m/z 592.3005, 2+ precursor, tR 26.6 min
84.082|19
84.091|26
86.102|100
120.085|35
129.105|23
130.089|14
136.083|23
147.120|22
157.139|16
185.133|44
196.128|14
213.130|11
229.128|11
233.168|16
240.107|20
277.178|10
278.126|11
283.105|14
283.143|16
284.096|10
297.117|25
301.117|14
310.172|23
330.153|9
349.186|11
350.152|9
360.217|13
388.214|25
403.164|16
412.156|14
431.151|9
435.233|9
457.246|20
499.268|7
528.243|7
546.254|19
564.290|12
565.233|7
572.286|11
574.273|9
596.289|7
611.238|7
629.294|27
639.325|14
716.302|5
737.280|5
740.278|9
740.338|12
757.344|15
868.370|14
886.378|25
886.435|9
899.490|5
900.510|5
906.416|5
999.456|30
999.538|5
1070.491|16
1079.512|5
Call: IALEQGDFYK
Confidence in the match: 99%
Chemical formula: C55H82N12O17
Bonds covered: 8 of 9
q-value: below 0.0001
Measured neutral mass: 1182.586 Da
Order not shown by the fragments: Y9-K10
Peaks accounted for: b2+ at 185.133, y8+ at 999.456, y5+ at 629.294, y7+ at 886.378, y2+ at 310.172, y3+ at 457.246, Imm-K-NH3 at 84.082, a2+ at 157.139, y9+ at 1070.491, y6+ at 757.344, y1-NH3+ at 130.089, y7-H2O+ at 868.370, y6-NH3+ at 740.338, y4+ at 572.286

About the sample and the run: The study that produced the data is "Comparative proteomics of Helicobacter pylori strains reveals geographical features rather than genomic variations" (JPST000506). Sample details: organism: Helicobacter pylori. Protease used: trypsin.